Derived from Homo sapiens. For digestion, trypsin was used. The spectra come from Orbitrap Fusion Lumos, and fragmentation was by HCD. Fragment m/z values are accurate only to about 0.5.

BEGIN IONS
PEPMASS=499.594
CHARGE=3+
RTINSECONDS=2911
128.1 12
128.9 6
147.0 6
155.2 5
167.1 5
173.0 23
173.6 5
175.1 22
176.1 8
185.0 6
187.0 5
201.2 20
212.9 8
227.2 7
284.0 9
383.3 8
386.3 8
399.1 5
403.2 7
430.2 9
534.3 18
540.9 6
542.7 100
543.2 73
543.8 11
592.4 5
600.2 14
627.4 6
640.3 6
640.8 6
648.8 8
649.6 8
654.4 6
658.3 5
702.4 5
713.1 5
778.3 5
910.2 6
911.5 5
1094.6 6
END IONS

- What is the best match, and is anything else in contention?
  VTPDPERWLPMR (almost certain, 99%)

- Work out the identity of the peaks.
  a_2: 173.0
y_1: 175.1
b_2: 201.2
y_3-NH3: 386.3
y_3: 403.2
y_6(2+): 430.2
y_8(2+): 542.7
y_9(2+): 600.2
y_10(2+): 648.8
y_5: 702.4
b_9: 1094.6

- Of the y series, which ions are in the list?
  y1, y3, y5, y6, y8, y9 and y10.

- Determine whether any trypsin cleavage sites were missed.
  Yes: after R7 (1 in all).

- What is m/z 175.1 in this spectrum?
  mz=175.1; ion=y_1; description=the last residue (R), charge 1+

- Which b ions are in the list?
  b2 and b9.